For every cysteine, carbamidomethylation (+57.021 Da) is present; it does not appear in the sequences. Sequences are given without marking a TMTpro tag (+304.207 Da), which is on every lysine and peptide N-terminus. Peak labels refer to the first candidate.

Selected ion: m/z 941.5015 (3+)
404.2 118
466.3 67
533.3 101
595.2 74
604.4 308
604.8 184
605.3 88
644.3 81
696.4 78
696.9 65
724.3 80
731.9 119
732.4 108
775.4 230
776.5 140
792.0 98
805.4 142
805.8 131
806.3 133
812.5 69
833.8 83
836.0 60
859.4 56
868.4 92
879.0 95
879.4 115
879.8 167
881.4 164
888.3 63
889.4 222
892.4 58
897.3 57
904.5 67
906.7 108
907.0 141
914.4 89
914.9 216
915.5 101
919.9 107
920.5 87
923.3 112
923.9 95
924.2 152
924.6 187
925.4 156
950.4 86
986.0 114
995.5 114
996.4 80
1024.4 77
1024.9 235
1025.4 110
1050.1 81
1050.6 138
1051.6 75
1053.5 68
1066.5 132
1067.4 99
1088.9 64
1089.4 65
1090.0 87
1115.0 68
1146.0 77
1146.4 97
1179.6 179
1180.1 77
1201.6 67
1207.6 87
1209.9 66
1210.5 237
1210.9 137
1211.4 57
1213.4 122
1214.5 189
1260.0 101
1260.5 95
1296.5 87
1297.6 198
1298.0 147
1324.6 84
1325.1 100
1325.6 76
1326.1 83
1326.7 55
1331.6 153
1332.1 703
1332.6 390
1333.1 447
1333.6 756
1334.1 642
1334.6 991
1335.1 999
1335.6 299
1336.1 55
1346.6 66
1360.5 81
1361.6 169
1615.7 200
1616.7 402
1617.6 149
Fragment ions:
604.4	b5++
1210.5	y19++
1024.9	y16++
775.4	b4
914.9	b11++
1615.7	y15
924.6	y8
805.4	b9++
776.5	b4 isotope
1066.5	y10
1213.4	y11
731.9	b8++
404.2	b1
879.4	b10++
995.5	y9
986.0	b13++
533.3	b2
1325.1	b19++
1067.4	y10 isotope
1260.5	b17++
1207.6	b5
950.4	b12++
1360.5	y12
1050.1	b14++
724.3	y6
996.4	y9 isotope
696.4	b7++
595.2	y5
466.3	y4
1089.4	y17++
Interpretation: VEIEKPSAFFAAAEEEYGAR
How sure: firm, 99%
Other contenders: none in contention
PTMs: only the fixed ones
Elemental formula: C116[13C]14H198N26[15N]4O39
Precursor error: +1.5 ppm
Intensity explained: 25%
From protein: alpha-mannosidase (KY5_6388c, A0A291QIR7)
Protein positions: 488-507
Protein's organism: Streptomyces formicae
Order not shown by the fragments: P6-S7, G18-A19

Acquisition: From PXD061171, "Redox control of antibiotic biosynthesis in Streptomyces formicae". Species: Streptomyces formicae. Sample conditions: material: whole-cell biomass; medium: SFM agar; time: 5 days growth. For digestion, trypsin was used. The instrument in this experiment was Orbitrap Eclipse; ions were fragmented by CID. Low-resolution MS/MS; allow 0.5 m/z on fragment masses.